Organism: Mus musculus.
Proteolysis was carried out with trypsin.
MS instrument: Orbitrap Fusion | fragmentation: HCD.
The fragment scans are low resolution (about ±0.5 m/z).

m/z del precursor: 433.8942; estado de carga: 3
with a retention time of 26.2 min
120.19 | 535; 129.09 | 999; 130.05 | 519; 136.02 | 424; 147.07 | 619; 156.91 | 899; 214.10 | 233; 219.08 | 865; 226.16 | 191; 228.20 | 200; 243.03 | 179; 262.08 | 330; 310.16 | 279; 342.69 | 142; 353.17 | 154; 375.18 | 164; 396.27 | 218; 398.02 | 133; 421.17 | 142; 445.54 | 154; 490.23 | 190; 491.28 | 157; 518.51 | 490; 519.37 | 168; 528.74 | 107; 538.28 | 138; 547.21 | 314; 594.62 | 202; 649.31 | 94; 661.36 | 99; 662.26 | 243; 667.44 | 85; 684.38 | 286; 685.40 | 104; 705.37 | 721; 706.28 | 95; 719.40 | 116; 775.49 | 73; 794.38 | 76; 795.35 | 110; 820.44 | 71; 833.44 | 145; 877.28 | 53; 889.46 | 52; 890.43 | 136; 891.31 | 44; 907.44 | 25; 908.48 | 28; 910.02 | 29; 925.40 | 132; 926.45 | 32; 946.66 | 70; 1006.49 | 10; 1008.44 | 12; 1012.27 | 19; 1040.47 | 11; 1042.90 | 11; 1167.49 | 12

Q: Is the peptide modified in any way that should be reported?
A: No, none.

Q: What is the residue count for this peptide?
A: Residues: 11.

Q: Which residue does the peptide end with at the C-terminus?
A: K = lysine.

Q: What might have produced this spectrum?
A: FVQLQHGDIDK
Match confidence: almost certain, 99%

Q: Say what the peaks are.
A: 120.19 -> imm(F); 129.09 -> y1-H2O; 147.07 -> y1; 219.08 -> a2; 262.08 -> y2; 342.69 -> y6^2; 375.18 -> y3 or b3; 490.23 -> y4; 547.21 -> y5; 684.38 -> y6; 685.40 -> y6 M+1; 794.38 -> y7-H2O; 795.35 -> y7-NH3; 925.40 -> y8 or b8

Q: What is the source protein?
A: Cytoplasmic polyadenylation element-binding protein 2 (Cpeb2, Q812E0), residues 435 to 445.

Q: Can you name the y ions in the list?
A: y1, y2, y4, y5 and y6.

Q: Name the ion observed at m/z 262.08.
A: The peak at m/z 262.08 is the ion y2, which here means the last 2 residues (DK), charge 1+.